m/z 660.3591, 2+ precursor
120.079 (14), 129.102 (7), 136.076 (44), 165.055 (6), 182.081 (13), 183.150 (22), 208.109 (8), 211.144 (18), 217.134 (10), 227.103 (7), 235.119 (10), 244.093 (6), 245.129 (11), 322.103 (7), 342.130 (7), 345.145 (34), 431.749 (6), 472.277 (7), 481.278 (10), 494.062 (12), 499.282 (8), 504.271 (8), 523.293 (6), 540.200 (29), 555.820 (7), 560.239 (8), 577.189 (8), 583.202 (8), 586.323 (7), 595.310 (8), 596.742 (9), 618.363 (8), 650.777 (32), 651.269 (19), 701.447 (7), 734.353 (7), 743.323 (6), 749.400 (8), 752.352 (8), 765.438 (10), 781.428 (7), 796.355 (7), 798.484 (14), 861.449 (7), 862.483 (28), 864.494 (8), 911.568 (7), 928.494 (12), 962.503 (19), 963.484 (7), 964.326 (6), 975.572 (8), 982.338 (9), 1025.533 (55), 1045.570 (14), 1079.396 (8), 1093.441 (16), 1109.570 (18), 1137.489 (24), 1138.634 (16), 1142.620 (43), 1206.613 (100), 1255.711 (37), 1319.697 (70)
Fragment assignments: 120.079 (imm F); 136.076 (imm Y); 182.081 (y1); 183.150 (a2); 211.144 (b2); 345.145 (y2); 431.749 (b7++); 586.323 (y4); 749.400 (internal PFTM[Oxidation]KK); 798.484 (b7-CH4SO); 861.449 (y6); 862.483 (b7); 911.568 (b8-CH4SO); 962.503 (y7); 975.572 (b8); 1045.570 (y8-CH4SO); 1109.570 (y8); 1138.634 (b9); 1142.620 (y9-CH4SO); 1206.613 (y9)
Ranking: {"LPFTM[Oxidation]KKIYY": "99%"}
Modified residues: oxidation on M5
Formula: C65H98N12O15S
Calculated mass: 1318.6995 Da
Precursor mass error: +3.1 ppm
Explained intensity: 44%
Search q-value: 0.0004
Taxon: Homo sapiens
Neutral mass: 1318.704 Da
Residues the ladder does not order: M5-K6

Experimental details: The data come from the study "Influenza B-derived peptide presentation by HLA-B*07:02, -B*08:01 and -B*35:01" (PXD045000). The sample was obtained from Homo sapiens. Conditions of this sample: strain: C1R.B*35:01; material: B-lymphoblastoid cells; genotype: transfected with HLA-B*35:01; treatment: uninfected; extract: HLA class I peptides immunopurified with W6/32 antibody; fraction: pool 6. The spectra come from peptides that were not subjected to protease digestion. The measurements were made on Q Exactive.